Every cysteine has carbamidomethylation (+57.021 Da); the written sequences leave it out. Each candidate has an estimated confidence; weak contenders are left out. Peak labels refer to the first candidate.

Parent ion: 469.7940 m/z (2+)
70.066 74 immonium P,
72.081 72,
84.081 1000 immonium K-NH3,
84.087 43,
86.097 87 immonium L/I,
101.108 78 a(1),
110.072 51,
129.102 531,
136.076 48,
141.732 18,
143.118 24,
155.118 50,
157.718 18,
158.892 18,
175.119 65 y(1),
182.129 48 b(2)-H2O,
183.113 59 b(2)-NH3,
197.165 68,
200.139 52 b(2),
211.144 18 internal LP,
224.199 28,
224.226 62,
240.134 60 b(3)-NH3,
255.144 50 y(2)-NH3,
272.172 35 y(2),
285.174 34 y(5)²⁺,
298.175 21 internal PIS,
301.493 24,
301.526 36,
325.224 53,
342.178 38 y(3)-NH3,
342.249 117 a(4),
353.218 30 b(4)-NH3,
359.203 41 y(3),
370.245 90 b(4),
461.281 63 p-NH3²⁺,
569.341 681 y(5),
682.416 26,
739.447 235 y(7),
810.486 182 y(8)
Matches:
  KAGLPISPR, 0.99
Error: +2.7 ppm | Bonds covered: 6 of 8 | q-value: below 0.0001

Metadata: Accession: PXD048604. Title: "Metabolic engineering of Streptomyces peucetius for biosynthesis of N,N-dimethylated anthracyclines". The specimen is from Streptomyces peucetius subsp. caesius. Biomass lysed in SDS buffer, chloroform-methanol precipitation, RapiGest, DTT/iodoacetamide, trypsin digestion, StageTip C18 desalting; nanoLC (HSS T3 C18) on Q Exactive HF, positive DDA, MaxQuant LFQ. Protease: trypsin. The mass spectrometer used was Q Exactive HF, with HCD as the fragmentation method.